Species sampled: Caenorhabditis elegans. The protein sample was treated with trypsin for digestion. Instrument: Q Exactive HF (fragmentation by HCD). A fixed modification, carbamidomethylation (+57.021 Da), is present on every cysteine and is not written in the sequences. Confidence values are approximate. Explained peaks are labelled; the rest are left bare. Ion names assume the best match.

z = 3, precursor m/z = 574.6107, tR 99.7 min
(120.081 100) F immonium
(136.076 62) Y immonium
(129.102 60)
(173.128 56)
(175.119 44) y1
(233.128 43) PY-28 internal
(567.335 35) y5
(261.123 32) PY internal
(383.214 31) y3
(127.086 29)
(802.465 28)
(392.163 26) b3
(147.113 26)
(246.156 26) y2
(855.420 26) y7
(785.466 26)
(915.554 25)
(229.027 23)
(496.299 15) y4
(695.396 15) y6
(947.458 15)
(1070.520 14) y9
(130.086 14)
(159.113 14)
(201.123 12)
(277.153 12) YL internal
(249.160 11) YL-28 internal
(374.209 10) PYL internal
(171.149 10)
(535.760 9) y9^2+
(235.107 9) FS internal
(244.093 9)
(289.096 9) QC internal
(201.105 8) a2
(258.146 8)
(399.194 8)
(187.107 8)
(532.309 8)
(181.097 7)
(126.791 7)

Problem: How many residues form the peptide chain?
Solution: Residues: 14.

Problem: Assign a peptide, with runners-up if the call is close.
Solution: MPYLFSQCQAIHAR
Match confidence: confident, 99%
Other candidates: none